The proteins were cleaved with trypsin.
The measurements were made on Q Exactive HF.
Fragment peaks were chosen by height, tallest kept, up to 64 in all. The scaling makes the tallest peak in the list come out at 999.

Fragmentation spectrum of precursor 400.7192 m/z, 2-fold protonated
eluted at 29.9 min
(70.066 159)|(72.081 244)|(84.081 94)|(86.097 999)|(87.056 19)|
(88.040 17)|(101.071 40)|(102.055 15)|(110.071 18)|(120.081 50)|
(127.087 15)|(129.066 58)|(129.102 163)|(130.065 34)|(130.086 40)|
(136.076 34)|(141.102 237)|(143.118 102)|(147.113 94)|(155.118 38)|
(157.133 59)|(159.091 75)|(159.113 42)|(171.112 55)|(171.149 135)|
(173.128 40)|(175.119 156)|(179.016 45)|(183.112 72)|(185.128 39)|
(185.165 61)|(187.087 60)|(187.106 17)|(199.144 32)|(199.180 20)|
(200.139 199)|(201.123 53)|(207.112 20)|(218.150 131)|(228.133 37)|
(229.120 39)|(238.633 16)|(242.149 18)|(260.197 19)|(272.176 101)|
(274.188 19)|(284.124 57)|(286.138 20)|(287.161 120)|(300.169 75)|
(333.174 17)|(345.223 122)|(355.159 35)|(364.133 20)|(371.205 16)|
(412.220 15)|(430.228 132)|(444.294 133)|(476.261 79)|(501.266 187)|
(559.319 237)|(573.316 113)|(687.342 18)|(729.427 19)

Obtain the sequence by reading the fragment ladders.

Given a precursor m/z of 400.7192 and a charge of 2+, the neutral mass equals 799.424 Da.

y ions, from the C-terminus, starting at water plus a proton (19.018):
y1 147.113: +128.095 = K
y2 218.150: +71.037 = A
y3 333.174: +115.024 = D
y4 430.228: +97.054 = P
y5 501.266: +71.038 = A
y6 687.342: +186.076 = W
Interval from the last y ion to the full peptide (MH+): 113.09 = L/I

The b-ion series, read from the N-terminus, with a start of 1.007 (one proton):
b2 300.169: +299.162 = a gap (could be L/I + W, in either order)
b3 371.205: +71.036 = A

The matched peptide is LWAPDAK, calculated mass 799.423 Da. Telling L from I takes more than these masses.

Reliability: very high
Interpreted peaks: 70.066 = immonium P, 84.081 = immonium K-NH3, 86.097 = immonium L/I, 88.040 = immonium D, 129.102 = y1-H2O, 130.086 = y1-NH3, 147.113 = y1, 159.091 = immonium W, 200.139 = y2-H2O, 201.123 = y2-NH3, 218.150 = y2, 272.176 = a2, 284.124 = int. APD, 300.169 = b2, 333.174 = y3, 355.159 = int. APDA, 371.205 = b3, 412.220 = y4-H2O, 430.228 = y4, 501.266 = y5, 687.342 = y6